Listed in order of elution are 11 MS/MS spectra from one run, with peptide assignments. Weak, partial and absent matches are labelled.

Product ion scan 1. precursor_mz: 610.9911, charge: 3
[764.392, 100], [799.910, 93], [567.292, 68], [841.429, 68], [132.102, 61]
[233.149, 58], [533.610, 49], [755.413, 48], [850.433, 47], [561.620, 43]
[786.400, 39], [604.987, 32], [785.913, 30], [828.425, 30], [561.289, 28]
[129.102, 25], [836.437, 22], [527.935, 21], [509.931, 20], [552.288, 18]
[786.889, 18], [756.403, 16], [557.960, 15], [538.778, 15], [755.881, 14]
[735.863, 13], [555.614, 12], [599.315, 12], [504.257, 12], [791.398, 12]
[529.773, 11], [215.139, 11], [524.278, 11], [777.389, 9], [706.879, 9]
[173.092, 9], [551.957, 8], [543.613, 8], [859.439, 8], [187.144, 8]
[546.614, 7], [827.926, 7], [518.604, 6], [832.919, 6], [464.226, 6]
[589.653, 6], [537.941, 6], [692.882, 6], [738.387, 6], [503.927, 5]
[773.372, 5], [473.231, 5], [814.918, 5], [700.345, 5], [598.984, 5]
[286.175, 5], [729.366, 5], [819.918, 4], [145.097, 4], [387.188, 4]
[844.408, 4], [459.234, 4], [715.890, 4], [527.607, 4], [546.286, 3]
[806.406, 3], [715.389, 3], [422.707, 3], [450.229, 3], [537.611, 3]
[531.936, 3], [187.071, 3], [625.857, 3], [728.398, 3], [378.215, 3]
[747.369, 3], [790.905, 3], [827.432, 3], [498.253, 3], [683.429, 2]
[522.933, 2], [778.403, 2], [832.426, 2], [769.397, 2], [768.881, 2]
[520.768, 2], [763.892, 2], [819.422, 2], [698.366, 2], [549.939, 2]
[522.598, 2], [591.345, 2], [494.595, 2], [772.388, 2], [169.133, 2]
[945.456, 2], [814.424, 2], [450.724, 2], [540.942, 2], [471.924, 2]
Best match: KNQIRDARKAC[+57.0215]ADATL - 0.90
Modified residues: carbamidomethylation on C11
Chemical formula: C74H131N27O25S
Matched intensity: 51%
Marked peaks: 132.102 (y1), 233.149 (y2), 538.778 (y10 2+), 755.413 (b6), 378.215 (b6 2+), 591.345 (b10 2+), 706.879 (b12 2+), 764.392 (b13 2+), 799.910 (b14 2+), 850.433 (b15 2+), 215.139 (y2-H2O), 286.175 (y3-H2O), 529.773 (y10-H2O 2+), 785.913 (y14-H2O 2+), 786.400 (y14-NH3 2+), 738.387 (b6-NH3), 698.366 (b12-NH3 2+), 755.881 (b13-NH3 2+), 790.905 (b14-H2O 2+), 791.398 (b14-NH3 2+), 841.429 (b15-H2O 2+), 604.987 (p-H2O 3+), 145.097 (int. AT-CO), 173.092 (int. AT), 187.071 (int. DA)

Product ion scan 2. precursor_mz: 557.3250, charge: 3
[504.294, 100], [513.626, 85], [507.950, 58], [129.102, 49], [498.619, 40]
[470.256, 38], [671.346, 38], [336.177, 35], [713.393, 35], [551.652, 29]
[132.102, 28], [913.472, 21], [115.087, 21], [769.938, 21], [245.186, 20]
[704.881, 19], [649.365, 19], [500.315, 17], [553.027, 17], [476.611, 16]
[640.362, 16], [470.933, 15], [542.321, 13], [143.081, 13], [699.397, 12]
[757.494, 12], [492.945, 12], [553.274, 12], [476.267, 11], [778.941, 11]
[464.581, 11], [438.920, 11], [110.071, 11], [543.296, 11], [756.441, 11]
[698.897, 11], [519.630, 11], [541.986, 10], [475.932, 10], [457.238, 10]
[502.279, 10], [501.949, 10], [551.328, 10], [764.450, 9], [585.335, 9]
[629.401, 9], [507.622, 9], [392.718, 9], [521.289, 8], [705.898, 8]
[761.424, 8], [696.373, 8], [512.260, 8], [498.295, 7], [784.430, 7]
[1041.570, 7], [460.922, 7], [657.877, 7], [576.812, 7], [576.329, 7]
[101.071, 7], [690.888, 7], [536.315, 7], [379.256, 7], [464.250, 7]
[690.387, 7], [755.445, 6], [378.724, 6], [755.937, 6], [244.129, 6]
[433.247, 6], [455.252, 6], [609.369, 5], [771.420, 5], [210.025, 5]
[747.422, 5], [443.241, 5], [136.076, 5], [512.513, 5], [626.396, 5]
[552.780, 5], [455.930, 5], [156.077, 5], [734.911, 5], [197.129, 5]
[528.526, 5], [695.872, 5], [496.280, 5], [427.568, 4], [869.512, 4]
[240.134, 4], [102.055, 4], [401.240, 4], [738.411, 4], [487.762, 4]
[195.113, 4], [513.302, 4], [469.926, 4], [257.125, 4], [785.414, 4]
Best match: AAKREDLEKKQQLL - 0.99
Modified residues: none
Chemical formula: C72H128N22O23
Matched intensity: 36%
Marked peaks: 132.102 (y1), 245.186 (y2), 629.401 (y5), 757.494 (y6), 500.315 (y8 2+), 764.450 (y12 2+), 143.081 (b2), 671.346 (b6), 336.177 (b6 2+), 784.430 (b7), 392.718 (b7 2+), 913.472 (b8), 457.238 (b8 2+), 1041.570 (b9), 521.289 (b9 2+), 585.335 (b10 2+), 649.365 (b11 2+), 713.393 (b12 2+), 769.938 (b13 2+), 869.512 (y7-NH3), 755.445 (y12-H2O 2+), 755.937 (y12-NH3 2+), 576.329 (b10-H2O 2+), 640.362 (b11-H2O 2+), 704.881 (b12-NH3 2+), 761.424 (b13-NH3 2+), 115.087 (a2), 756.441 (a7), 551.652 (p-NH3 3+), 101.071 (Q immonium), 102.055 (E immonium)

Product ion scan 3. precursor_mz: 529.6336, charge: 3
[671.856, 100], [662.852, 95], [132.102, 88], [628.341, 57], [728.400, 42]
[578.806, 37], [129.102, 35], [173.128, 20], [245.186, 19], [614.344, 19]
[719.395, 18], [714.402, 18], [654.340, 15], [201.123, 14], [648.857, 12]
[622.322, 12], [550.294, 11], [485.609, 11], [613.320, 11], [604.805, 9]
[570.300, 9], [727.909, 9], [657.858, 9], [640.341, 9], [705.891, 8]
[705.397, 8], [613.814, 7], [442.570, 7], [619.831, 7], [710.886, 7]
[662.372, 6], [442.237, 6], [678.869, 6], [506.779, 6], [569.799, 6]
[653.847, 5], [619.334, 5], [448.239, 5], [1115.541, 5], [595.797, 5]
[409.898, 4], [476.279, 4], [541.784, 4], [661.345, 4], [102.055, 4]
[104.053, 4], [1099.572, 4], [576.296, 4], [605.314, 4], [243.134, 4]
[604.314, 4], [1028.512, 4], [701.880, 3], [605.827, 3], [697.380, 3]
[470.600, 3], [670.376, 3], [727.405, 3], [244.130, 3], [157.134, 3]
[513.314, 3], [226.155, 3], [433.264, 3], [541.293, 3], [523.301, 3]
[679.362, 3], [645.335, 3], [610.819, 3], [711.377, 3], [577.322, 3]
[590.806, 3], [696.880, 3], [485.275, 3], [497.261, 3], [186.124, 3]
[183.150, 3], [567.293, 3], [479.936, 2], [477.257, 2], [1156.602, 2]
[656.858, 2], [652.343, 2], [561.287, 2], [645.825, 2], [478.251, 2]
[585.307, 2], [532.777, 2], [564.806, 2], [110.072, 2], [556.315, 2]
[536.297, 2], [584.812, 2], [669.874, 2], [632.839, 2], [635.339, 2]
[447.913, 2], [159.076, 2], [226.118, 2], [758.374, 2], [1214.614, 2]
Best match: KVERKEGNASGVSLL - 0.99
Modified residues: none
Chemical formula: C67H119N21O23
Matched intensity: 58%
Marked peaks: 132.102 (y1), 245.186 (y2), 513.314 (b4), 506.779 (b9 2+), 550.294 (b10 2+), 1156.602 (b11), 578.806 (b11 2+), 628.341 (b12 2+), 671.856 (b13 2+), 728.400 (b14 2+), 541.293 (b10-H2O 2+), 541.784 (b10-NH3 2+), 569.799 (b11-H2O 2+), 619.334 (b12-H2O 2+), 619.831 (b12-NH3 2+), 662.852 (b13-H2O 2+), 719.395 (b14-H2O 2+), 159.076 (int. AS), 173.128 (int. SL-CO), 201.123 (int. SL), 226.118 (int. SGV-H2O), 244.130 (int. SGV), 102.055 (E immonium)

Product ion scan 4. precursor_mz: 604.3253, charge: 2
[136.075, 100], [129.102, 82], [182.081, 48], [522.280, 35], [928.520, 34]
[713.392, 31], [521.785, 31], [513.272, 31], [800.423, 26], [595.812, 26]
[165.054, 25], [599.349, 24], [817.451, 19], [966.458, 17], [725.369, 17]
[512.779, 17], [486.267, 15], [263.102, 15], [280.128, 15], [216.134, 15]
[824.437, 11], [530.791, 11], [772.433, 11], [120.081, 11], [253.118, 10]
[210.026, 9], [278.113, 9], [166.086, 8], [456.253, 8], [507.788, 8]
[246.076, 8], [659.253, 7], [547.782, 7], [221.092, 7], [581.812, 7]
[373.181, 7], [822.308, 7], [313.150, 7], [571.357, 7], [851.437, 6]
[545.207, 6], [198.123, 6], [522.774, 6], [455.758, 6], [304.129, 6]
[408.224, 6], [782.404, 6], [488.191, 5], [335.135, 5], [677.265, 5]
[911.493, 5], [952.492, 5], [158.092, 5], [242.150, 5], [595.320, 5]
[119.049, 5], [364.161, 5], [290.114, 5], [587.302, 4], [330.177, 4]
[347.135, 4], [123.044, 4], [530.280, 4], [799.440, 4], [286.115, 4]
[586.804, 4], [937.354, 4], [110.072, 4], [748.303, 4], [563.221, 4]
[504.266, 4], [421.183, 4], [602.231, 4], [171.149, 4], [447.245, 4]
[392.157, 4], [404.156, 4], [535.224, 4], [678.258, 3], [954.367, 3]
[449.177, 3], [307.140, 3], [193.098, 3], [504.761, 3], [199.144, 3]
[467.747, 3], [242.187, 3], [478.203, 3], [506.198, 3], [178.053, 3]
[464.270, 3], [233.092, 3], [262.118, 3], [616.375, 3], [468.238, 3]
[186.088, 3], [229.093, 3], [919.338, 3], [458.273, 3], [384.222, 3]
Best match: RSEIINSKNF - 0.99
Modified residues: none
Chemical formula: C52H86N16O17
Matched intensity: 36%
Marked peaks: 166.086 (y1), 280.128 (y2), 408.224 (y3), 373.181 (b3), 486.267 (b4), 599.349 (b5), 713.392 (b6), 800.423 (b7), 928.520 (b8), 521.785 (b9 2+), 262.118 (y2-H2O), 263.102 (y2-NH3), 817.451 (y7-H2O), 911.493 (b8-NH3), 455.758 (b8-H2O 2+), 456.253 (b8-NH3 2+), 512.779 (b9-H2O 2+), 513.272 (b9-NH3 2+), 458.273 (a4), 571.357 (a5), 772.433 (a7), 595.320 (p-H2O 2+), 595.812 (p-NH3 2+), 330.177 (int. NSK), 120.081 (F immonium)

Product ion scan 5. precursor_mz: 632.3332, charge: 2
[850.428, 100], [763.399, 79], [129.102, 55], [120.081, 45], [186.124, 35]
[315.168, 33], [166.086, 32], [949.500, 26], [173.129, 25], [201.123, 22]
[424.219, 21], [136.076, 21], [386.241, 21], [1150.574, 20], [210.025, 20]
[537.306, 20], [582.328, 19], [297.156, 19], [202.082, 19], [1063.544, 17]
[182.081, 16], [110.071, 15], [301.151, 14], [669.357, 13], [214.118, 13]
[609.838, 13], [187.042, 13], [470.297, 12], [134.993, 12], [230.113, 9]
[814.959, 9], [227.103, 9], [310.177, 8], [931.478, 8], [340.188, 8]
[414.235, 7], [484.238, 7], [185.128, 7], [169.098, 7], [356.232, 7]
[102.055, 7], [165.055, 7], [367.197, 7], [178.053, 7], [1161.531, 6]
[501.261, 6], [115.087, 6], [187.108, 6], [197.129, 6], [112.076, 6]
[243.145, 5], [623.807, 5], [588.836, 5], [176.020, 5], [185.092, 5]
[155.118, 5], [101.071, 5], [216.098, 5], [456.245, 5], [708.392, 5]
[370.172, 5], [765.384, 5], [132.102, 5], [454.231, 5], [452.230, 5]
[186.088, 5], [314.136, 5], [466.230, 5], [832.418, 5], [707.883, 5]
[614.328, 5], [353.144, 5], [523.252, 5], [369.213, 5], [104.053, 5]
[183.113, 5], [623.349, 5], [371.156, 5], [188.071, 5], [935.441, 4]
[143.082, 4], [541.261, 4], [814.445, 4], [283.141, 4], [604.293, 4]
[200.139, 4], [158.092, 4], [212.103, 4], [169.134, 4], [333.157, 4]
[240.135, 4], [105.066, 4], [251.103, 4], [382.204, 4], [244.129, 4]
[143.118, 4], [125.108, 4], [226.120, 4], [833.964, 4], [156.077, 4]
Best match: LSNVSPELGGKY - 0.99
Modified residues: none
Chemical formula: C56H90N14O19
Matched intensity: 57%
Marked peaks: 182.081 (y1), 310.177 (y2), 367.197 (y3), 424.219 (y4), 537.306 (y5), 763.399 (y7), 382.204 (y7 2+), 850.428 (y8), 949.500 (y9), 1063.544 (y10), 1150.574 (y11), 201.123 (b2), 315.168 (b3), 414.235 (b4), 501.261 (b5), 832.418 (y8-H2O), 183.113 (b2-H2O), 297.156 (b3-H2O), 484.238 (b5-NH3), 173.129 (a2), 386.241 (a4), 169.098 (int. VS-H2O), 185.092 (int. SP), 186.124 (int. GK), 187.108 (int. VS), 202.082 (int. SN), 214.118 (int. NV), 227.103 (int. PE), 243.145 (int. GGK), 283.141 (int. SNV-H2O), 301.151 (int. SNV), 314.136 (int. SPE), 340.188 (int. PEL), 356.232 (int. LGGK), 454.231 (int. PELGG), 582.328 (int. PELGGK), 102.055 (E immonium), 136.076 (Y immonium)

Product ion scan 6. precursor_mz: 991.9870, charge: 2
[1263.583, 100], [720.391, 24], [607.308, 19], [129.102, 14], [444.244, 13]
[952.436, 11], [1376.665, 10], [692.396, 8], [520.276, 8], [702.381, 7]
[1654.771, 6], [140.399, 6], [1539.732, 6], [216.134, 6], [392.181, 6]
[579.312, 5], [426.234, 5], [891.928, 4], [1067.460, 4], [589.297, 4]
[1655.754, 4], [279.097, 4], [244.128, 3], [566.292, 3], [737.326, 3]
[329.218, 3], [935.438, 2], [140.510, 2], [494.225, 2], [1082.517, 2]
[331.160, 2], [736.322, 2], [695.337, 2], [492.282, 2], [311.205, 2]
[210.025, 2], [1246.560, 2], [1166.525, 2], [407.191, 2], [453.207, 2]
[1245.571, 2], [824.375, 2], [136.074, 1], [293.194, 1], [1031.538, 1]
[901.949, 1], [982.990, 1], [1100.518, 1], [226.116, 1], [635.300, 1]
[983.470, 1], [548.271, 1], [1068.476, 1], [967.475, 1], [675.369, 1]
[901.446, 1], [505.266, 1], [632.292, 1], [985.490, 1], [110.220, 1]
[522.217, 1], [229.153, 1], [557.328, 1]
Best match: LSKDYIPVDQEELRDY - 0.99
Modified residues: none
Chemical formula: C88H135N21O31
Matched intensity: 82%
Marked peaks: 453.207 (y3), 566.292 (y4), 695.337 (y5), 824.375 (y6), 952.436 (y7), 1067.460 (y8), 1166.525 (y9), 1263.583 (y10), 632.292 (y10 2+), 1376.665 (y11), 1539.732 (y12), 891.928 (y14 2+), 935.438 (y15 2+), 329.218 (b3), 444.244 (b4), 607.308 (b5), 720.391 (b6), 1031.538 (b9), 901.446 (b15 2+), 279.097 (y2-H2O), 1245.571 (y10-H2O), 1246.560 (y10-NH3), 311.205 (b3-H2O), 426.234 (b4-H2O), 589.297 (b5-H2O), 702.381 (b6-H2O), 579.312 (a5), 692.396 (a6), 982.990 (p-H2O 2+), 983.470 (p-NH3 2+), 216.134 (int. SK), 244.128 (int. KD), 331.160 (int. SKD), 392.181 (int. DYI), 407.191 (int. KDY), 494.225 (int. SKDY), 520.276 (int. KDYI), 136.074 (Y immonium), 901.949 (b15 2+ 13C)

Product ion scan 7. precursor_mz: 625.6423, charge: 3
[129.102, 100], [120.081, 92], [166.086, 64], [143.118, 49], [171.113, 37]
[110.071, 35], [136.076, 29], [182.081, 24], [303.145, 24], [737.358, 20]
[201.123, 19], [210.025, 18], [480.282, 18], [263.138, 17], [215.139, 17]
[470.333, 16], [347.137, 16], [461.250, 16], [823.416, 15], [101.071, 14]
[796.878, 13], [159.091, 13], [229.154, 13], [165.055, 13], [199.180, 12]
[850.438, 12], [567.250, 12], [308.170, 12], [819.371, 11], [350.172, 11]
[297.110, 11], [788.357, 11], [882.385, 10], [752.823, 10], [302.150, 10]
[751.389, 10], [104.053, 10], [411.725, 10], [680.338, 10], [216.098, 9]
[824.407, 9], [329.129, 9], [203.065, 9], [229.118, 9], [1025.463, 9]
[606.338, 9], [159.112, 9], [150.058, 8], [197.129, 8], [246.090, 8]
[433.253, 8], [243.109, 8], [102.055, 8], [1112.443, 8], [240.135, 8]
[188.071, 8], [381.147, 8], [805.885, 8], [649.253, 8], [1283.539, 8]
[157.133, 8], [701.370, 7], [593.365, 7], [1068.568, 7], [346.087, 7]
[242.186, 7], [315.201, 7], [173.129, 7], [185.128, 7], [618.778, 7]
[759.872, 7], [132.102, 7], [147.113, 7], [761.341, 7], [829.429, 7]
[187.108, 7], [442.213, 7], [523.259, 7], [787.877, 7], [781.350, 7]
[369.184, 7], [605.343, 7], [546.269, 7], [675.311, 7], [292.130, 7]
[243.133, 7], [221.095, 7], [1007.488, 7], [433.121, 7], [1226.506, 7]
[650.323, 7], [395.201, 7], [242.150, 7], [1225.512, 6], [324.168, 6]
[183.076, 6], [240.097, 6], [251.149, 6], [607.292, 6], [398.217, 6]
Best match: VASVHQDLSDDDIKSVF - 0.99
Modified residues: none
Chemical formula: C81H127N21O30
Matched intensity: 34%
Marked peaks: 166.086 (y1), 480.282 (y4), 593.365 (y5), 823.416 (y7), 171.113 (b2), 737.358 (b7), 369.184 (b7 2+), 850.438 (b8), 805.885 (b15 2+), 618.778 (y11-NH3 2+), 240.135 (b3-H2O), 796.878 (b15-H2O 2+), 143.118 (a2), 315.201 (int. KSV), 324.168 (int. SVH), 346.087 (int. DDD), 395.201 (int. ASVH), 433.121 (int. SDDD), 101.071 (Q immonium), 110.071 (H immonium), 120.081 (F immonium)

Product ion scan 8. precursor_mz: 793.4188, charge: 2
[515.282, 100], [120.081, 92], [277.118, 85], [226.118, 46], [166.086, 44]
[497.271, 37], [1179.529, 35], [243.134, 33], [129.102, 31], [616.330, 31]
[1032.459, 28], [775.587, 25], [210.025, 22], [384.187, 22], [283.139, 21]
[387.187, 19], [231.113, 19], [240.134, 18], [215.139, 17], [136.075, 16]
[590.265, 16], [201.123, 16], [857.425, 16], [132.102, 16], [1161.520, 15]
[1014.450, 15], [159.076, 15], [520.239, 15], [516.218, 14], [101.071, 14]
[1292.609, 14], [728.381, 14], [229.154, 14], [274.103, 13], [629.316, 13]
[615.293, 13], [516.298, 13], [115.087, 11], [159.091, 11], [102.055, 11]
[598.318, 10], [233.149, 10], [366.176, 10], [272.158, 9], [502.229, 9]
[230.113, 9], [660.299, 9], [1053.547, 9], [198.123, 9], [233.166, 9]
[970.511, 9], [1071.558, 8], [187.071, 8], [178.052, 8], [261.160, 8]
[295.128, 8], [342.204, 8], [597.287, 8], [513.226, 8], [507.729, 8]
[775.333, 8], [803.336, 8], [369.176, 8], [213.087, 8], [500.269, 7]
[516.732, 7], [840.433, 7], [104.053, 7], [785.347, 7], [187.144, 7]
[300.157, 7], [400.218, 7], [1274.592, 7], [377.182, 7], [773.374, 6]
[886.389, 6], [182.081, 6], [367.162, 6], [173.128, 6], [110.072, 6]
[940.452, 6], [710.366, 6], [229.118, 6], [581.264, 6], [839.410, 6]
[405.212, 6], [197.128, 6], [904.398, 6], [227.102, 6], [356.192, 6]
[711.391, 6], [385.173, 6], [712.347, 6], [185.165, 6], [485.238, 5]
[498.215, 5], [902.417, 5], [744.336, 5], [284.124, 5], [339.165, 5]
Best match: LSGELEVELTPQGTL - 0.99
Modified residues: none
Chemical formula: C69H116N16O26
Matched intensity: 34%
Marked peaks: 132.102 (y1), 233.149 (y2), 515.282 (y5), 616.330 (y6), 201.123 (b2), 387.187 (b4), 500.269 (b5), 629.316 (b6), 728.381 (b7), 857.425 (b8), 970.511 (b9), 1071.558 (b10), 215.139 (y2-H2O), 272.158 (y3-H2O), 400.218 (y4-H2O), 497.271 (y5-H2O), 598.318 (y6-H2O), 240.134 (b3-H2O), 369.176 (b4-H2O), 710.366 (b7-H2O), 839.410 (b8-H2O), 1053.547 (b10-H2O), 173.128 (a2), 274.103 (int. SGE), 283.139 (int. PQG), 300.157 (int. GEL), 342.204 (int. LEV), 384.187 (int. TPQG), 101.071 (Q immonium), 102.055 (E immonium)
Likely also present: EKFDPDATQFIEF, charge 2, m/z 793.87; its peaks: 166.086 (y1), 295.128 (y2), 405.212 (b3), 520.239 (b4), 904.398 (b8), 1032.459 (b9), 1179.529 (b10), 1292.609 (b11)

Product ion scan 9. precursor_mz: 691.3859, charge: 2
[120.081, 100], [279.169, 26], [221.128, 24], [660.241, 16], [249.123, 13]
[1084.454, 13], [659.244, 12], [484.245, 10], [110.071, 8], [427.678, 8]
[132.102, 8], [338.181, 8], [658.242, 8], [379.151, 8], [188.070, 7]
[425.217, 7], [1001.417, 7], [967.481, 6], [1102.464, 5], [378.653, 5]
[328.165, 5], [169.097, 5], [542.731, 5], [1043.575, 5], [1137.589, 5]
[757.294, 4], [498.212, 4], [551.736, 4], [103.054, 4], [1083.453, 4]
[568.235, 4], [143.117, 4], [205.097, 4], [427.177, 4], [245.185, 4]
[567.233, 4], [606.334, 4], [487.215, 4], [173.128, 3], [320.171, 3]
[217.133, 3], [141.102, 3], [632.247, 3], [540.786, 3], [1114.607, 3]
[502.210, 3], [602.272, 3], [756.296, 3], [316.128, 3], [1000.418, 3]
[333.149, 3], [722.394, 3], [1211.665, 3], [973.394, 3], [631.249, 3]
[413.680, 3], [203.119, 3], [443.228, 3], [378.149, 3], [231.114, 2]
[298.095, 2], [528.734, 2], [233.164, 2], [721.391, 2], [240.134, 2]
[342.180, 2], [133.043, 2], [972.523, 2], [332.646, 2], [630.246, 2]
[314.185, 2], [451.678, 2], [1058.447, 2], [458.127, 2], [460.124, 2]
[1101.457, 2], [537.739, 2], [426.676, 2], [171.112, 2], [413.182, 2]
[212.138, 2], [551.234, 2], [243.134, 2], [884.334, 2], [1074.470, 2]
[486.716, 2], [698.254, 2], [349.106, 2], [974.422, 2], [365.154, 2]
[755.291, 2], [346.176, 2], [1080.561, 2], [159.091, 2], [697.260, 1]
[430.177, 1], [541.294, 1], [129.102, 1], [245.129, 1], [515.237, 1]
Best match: GLPAAAERELELL - 0.80; alternatively something unlisted - 0.20
Marked peaks: 132.102 (y1), 245.185 (y2), 1043.575 (y9), 1114.607 (y10), 1211.665 (y11), 606.334 (y11 2+), 171.112 (b2), 1137.589 (b11), 143.117 (a2)
Likely also present: SIHC[+57.0215]C[+57.0215]PPFTFL, charge 2, m/z 689.82; its peaks: 279.169 (y2), 338.181 (b3), 498.212 (b4), 658.242 (b5), 721.391 (y6), 755.291 (b6)

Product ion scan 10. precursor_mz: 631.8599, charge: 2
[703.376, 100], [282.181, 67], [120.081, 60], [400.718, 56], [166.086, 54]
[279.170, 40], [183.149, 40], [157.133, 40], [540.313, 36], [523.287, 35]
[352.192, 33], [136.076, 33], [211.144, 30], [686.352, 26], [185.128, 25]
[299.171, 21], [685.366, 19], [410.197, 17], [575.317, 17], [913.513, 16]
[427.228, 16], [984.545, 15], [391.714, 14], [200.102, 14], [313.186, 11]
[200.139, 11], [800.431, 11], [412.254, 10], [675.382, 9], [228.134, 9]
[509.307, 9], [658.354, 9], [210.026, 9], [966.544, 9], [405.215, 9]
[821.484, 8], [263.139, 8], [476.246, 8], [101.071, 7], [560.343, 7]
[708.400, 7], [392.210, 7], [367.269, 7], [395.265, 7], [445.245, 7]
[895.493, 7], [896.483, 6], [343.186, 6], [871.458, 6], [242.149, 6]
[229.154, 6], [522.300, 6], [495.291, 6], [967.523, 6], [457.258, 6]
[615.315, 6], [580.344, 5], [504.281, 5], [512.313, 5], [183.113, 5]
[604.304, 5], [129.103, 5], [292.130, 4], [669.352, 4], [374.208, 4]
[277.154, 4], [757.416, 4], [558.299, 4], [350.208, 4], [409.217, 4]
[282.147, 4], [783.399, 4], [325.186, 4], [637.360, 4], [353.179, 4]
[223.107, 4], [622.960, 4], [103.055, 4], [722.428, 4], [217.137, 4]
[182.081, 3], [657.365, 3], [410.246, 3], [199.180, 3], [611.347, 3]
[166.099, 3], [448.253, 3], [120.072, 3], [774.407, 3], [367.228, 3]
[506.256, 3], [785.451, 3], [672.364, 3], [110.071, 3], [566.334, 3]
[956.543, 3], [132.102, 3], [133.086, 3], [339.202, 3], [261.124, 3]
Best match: QVAQLYPIAIF - 0.99
Modified residues: none
Chemical formula: C62H95N13O15
Matched intensity: 69%
Marked peaks: 166.086 (y1), 279.170 (y2), 350.208 (y3), 560.343 (y5), 228.134 (b2), 299.171 (b3), 427.228 (b4), 540.313 (b5), 703.376 (b6), 800.431 (b7), 913.513 (b8), 984.545 (b9), 282.147 (b3-NH3), 409.217 (b4-H2O), 522.300 (b5-H2O), 523.287 (b5-NH3), 685.366 (b6-H2O), 686.352 (b6-NH3), 783.399 (b7-NH3), 896.483 (b8-NH3), 966.544 (b9-H2O), 967.523 (b9-NH3), 101.071 (a1), 200.139 (a2), 675.382 (a6), 157.133 (int. IA-CO), 183.149 (int. PI-CO), 185.128 (int. IA), 200.102 (int. AQ), 211.144 (int. PI), 242.149 (int. QL), 261.124 (int. YP), 277.154 (int. LY), 282.181 (int. PIA), 313.186 (int. AQL), 374.208 (int. LYP), 395.265 (int. PIAI), 405.215 (int. QLY), 412.254 (int. VAQL), 445.245 (int. YPIA), 476.246 (int. AQLY), 120.081 (F immonium), 136.076 (Y immonium)

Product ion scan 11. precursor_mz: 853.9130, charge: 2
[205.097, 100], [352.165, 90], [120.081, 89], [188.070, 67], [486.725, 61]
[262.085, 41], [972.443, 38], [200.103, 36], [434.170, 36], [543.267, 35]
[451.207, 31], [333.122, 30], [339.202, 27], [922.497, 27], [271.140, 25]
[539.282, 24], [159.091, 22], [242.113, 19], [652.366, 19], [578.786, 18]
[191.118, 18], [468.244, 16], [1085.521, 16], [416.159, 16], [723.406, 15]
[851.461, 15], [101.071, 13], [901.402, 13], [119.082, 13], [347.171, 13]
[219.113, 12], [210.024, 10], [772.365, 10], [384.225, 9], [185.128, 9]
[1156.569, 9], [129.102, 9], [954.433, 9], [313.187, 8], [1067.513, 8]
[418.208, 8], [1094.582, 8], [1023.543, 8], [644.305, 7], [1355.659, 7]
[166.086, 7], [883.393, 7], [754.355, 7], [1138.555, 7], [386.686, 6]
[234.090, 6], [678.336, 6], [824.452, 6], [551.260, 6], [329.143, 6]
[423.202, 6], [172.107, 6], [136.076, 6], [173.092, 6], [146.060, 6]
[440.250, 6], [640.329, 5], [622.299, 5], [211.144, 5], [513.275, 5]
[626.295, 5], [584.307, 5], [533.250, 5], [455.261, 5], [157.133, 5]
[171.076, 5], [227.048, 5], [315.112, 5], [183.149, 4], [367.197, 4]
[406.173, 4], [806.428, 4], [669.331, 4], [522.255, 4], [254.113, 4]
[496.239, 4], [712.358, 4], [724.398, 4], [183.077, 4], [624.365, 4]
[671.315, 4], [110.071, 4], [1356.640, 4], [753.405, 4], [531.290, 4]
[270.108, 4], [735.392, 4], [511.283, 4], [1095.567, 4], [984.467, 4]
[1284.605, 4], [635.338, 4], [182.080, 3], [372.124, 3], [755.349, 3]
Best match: TC[+57.0215]ATPLQEALAQAFW - 0.99
Modified residues: carbamidomethylation on C2
Chemical formula: C77H115N19O23S
Matched intensity: 64%
Marked peaks: 205.097 (y1), 352.165 (y2), 423.202 (y3), 551.260 (y4), 622.299 (y5), 262.085 (b2), 333.122 (b3), 434.170 (b4), 644.305 (b6), 772.365 (b7), 901.402 (b8), 972.443 (b9), 1085.521 (b10), 1156.569 (b11), 1355.659 (b13), 533.250 (y4-H2O), 315.112 (b3-H2O), 416.159 (b4-H2O), 626.295 (b6-H2O), 754.355 (b7-H2O), 883.393 (b8-H2O), 954.433 (b9-H2O), 1067.513 (b10-H2O), 1138.555 (b11-H2O), 234.090 (a2), 406.173 (a4), 157.133 (int. AL-CO), 172.107 (int. AQ-CO), 173.092 (int. AT), 183.149 (int. PL-CO), 185.128 (int. AL), 191.118 (int. AF-CO), 200.103 (int. AQ), 211.144 (int. PL), 219.113 (int. AF), 271.140 (int. AQA), 313.187 (int. LAQ), 329.143 (int. QEA), 339.202 (int. PLQ), 347.171 (int. QAF), 384.225 (int. ALAQ), 418.208 (int. AQAF), 440.250 (int. TPLQ), 468.244 (int. PLQE), 539.282 (int. PLQEA), 652.366 (int. PLQEAL), 101.071 (Q immonium), 120.081 (F immonium), 159.091 (W immonium)

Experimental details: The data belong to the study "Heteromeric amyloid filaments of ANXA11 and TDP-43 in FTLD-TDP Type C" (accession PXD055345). Sample: Homo sapiens. Sample details: material: prefrontal cortex, sarkosyl-insoluble filament extract; clinical group: FTLD-TDP type C; extract: sarkosyl-insoluble, chymotrypsin digest; fraction: 2. Peptides were generated by digestion with chymotrypsin. Acquisition details: instrument Q Exactive Plus, fragmentation HCD.